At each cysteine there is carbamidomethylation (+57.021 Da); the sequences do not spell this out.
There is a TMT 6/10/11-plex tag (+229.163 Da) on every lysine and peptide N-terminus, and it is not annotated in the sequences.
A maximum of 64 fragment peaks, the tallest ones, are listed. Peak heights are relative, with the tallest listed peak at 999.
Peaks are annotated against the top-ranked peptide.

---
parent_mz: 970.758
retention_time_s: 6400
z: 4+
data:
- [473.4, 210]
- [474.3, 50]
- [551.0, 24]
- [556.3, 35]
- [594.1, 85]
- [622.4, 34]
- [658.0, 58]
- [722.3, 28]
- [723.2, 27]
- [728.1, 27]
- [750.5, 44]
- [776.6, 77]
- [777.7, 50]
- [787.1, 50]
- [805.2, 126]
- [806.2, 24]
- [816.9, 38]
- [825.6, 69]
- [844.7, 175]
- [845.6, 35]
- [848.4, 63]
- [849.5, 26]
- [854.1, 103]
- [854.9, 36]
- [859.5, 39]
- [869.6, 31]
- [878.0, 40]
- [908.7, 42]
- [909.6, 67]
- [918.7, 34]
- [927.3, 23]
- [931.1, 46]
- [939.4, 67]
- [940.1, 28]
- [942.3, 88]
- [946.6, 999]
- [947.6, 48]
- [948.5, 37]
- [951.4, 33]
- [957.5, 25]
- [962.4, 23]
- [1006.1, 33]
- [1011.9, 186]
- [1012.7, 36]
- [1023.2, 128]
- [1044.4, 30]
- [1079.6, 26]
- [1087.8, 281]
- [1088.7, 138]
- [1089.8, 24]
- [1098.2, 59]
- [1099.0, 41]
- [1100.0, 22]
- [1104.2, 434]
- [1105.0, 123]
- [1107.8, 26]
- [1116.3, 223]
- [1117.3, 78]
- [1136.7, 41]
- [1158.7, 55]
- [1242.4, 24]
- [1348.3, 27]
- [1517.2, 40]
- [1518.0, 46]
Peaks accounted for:
- 473.4: y(2) +PK
- 848.4: y(5) +PPT[Phospho]
- 854.1: y(11)^2
- 594.1: b(6)^2
- 1023.2: b(14)^2
- 1087.8: b(15)^2 +E
- 1116.3: b(16)^2 +G
- 1011.9: b(21)^3
- 556.3: y(3)-H3PO4
- 750.5: y(5)-H3PO4
- 1107.8: y(6)-H3PO4
- 728.1: y(9)-H3PO4^2
- 776.6: y(10)-H3PO4^2
- 805.2: y(11)-H3PO4^2
- 869.6: y(12)-H3PO4^2
- 1104.2: b(24)-H3PO4^3
- 844.7: b(3) or b(11)^2
- 946.6: parent-H3PO4^4
- 474.3: y(2) iso1
- 849.5: y(5) iso1
Proposed sequence: KEQTLQGAEEDEDLEGPPSYKPPT[Phospho]PK
Estimated probability: 95%
Mods: phosphorylation on T24
Formula: C157[13C]16H276N35[15N]4O58P
Bonds covered: 6 of 25
Organism: Homo sapiens
Observed mass: 3879.003 Da
Order not fixed by the main ion series: K1-Q6, G7-L14, P17-K21, P22-T24, P25-K26

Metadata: The specimen is from Homo sapiens. Proteolysis was carried out with trypsin. Note that the data were acquired on Orbitrap Fusion with CID fragmentation. Fragment m/z values are accurate only to about 0.5.